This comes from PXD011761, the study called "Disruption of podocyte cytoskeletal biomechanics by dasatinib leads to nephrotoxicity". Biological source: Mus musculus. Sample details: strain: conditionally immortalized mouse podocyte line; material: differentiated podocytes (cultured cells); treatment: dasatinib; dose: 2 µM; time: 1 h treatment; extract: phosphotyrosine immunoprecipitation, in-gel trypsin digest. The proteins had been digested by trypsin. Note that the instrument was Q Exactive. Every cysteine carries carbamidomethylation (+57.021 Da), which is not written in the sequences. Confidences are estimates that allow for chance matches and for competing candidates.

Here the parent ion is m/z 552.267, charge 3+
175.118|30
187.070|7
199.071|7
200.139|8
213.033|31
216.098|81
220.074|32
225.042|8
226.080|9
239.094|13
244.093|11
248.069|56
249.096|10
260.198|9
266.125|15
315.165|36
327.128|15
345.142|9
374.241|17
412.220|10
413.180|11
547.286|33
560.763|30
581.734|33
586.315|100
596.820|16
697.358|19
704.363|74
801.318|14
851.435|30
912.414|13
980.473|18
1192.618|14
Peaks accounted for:
- y2 +IK, 260.198
- y3 +N, 374.241
- y5 +PD, 586.315
- y7 +HQ, 851.435
- y8 +E, 980.473
- y9++ +L, 547.286
- y10 +V, 1192.618
- y10++, 596.820
- y12++ +SQ, 704.363
- b2 +SC, 248.069
- y6-NH3, 697.358
- a2, 220.074
- internal SQ, 216.098
- internal HQ, 266.125
- internal SQV, 315.165
- internal PDN, 327.128
Sequences that fit:
#1 SCSQVLEHQPDNIK: 99%
Modified residues: only the fixed ones
Molecular formula: C68H111N21O25S
Cleavages seen: 8 of 13
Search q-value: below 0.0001
Protein match: Peptidyl-prolyl cis-trans isomerase FKBP8 (Fkbp8, O35465)
Protein's organism: Mus musculus
Measured neutral mass: 1653.779 Da
Residues the ladder does not order: S1-C2, S3-Q4, H8-Q9, P10-D11, I13-K14